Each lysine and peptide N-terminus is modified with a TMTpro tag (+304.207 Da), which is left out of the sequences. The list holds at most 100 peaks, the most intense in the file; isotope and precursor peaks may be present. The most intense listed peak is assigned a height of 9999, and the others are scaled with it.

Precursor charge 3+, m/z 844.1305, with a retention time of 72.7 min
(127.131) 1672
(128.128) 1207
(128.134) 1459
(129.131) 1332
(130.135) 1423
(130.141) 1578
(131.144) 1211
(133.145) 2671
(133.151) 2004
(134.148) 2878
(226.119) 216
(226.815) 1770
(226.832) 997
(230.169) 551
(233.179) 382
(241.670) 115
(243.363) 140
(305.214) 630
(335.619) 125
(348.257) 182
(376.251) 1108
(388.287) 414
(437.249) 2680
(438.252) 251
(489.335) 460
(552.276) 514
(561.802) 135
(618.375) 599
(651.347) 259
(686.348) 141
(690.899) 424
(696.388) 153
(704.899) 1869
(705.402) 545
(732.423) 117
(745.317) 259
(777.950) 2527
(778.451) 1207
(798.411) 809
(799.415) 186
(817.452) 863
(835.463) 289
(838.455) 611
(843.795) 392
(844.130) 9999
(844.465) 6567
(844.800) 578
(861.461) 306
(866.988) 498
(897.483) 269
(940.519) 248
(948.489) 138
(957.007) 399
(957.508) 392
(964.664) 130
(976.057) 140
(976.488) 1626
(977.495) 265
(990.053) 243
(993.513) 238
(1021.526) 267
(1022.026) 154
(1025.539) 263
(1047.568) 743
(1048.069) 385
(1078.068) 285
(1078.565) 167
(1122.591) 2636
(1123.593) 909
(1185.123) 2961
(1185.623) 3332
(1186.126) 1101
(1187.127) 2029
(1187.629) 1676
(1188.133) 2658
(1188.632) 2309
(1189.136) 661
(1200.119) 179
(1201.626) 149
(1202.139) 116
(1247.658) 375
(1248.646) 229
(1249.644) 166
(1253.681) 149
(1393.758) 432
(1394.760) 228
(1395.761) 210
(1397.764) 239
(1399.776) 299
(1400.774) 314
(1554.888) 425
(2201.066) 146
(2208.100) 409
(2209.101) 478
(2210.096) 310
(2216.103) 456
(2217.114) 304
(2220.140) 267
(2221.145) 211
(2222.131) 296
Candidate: ALENEDKPQVFVDYVR - 99%
Mods: only the fixed ones; Precursor error: -1.1 ppm; Backbone bonds with an ion: 13 of 15; Species: Bdellovibrio bacteriovorus; Measured neutral mass: 2529.370 Da
Fragment matches:
mz,ion
127.131,tag reporter
128.128,tag reporter
128.134,tag reporter
129.131,tag reporter
130.135,tag reporter
130.141,tag reporter
131.144,tag reporter
133.145,tag reporter
133.151,tag reporter
134.148,tag reporter
226.119,int(PQ)
305.214,cleaved tag
348.257,a1
376.251,b1
437.249,y3
438.252,y3 isotope
489.335,b2
552.276,y4
561.802,y9^2+
618.375,b3
651.347,y5
686.348,int(PQVFVD)
696.388,b7-NH3^2+
704.899,b7^2+
705.402,b7^2+ isotope
732.423,b4
777.950,y10^2+
778.451,y10^2+ isotope
798.411,y6
799.415,y6 isotope
817.452,b9^2+
835.463,y11^2+
838.455,p-NH3^3+
844.130,p^3+
844.465,p^3+ isotope
844.800,p^3+ 2nd isotope
861.461,b5
866.988,b10^2+
897.483,y7
940.519,b11^2+
948.489,y13-NH3^2+
957.007,y13^2+
957.508,y13^2+ isotope
976.488,b6
977.495,b6 isotope
990.053,b12^2+
1021.526,y14^2+
1022.026,y14^2+ isotope
1025.539,y8
1047.568,b13^2+
1048.069,b13^2+ isotope
1078.068,y15^2+
1078.565,y15^2+ isotope
1122.591,y9
1123.593,y9 isotope
1554.888,y10

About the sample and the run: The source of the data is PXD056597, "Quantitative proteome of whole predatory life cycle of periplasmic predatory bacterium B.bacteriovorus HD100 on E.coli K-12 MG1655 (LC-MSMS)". The sample analysed here came from Bdellovibrio bacteriovorus HD100. Experimental condition: strain: HD100 and K-12 MG1655; material: cell pellet; genotype: wild type; medium: Ca/HEPES buffer. The enzyme used for digestion was trypsin. Spectra were acquired on Orbitrap Fusion Lumos.